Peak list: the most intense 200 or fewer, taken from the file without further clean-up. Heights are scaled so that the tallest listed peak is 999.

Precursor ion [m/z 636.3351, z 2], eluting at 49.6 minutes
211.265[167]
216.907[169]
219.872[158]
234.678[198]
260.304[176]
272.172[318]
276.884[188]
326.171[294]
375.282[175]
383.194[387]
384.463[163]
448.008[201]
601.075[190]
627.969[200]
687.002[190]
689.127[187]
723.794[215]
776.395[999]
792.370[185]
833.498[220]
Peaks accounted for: y6 776.395, b4 383.194, y2 272.172, b3 326.171
Shortlist:
1. [Gln->pyro-Glu]-QTIGIFEVEPR (90%)
Molecular formula: C58H90N14O18; Theoretical neutral mass: 1270.6558 Da; Precursor mass error: -0.1 ppm; Intensity explained: 40%; Bond coverage: 4 of 10; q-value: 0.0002; Species: Chlorobaculum tepidum; Observed mass: 1270.656 Da

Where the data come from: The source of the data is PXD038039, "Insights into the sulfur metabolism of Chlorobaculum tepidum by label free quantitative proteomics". organism=Chlorobaculum tepidum TLS. Sample details: material: extracellular sulfur globules; time: 20 hours post incubation. Enzyme: trypsin. Which fragmentation method? HCD.